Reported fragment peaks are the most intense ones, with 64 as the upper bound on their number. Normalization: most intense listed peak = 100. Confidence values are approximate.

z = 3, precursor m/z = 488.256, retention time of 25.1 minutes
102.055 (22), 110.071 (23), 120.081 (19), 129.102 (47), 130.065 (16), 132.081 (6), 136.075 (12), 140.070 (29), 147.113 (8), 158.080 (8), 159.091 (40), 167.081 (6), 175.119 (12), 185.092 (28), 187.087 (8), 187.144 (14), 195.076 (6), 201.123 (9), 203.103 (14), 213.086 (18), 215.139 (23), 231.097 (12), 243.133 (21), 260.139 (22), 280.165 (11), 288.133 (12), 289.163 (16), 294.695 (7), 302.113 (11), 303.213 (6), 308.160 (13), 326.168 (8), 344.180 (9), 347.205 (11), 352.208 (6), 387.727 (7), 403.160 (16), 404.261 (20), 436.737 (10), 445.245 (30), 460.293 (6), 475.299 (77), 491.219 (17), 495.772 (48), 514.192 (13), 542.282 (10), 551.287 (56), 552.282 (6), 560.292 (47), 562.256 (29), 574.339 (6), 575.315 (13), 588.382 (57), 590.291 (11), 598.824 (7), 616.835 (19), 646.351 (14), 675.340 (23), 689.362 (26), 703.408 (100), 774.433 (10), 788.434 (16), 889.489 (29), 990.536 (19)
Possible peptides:
1) ETLETWDIATRK - confident
Mods: none; Theoretical neutral mass: 1461.7464 Da; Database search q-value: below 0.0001; Organism: Akkermansia muciniphila; Measured neutral mass: 1461.746 Da; Residues the ladder does not order: E1-T2
Assigned peaks:
y1	147.113
y2	303.213
y3	404.261
y4	475.299
y5	588.382
y5^2	294.695
y6	703.408
y6^2	352.208
y7	889.489
y7^2	445.245
y8	990.536
y8^2	495.772
y9^2	560.292
y10^2	616.835
b2	231.097
b3	344.180
y1-H2O	129.102
y7-NH3^2	436.737
y9-H2O^2	551.287
b2-H2O	213.086
b3-H2O	326.168
a1	102.055
a2	203.103
int TL-CO	187.144
int TL	215.139
int LE	243.133
int TW-CO	260.139
int TW	288.133
int WD	302.113
int TWD	403.160
Imm-W	159.091

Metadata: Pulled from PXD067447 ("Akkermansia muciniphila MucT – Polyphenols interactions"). The analysed material came from Akkermansia muciniphila ATCC BAA-835. The peptides result from digestion with trypsin. The measurements used Orbitrap Exploris 480 as the mass spectrometer and HCD for fragmentation.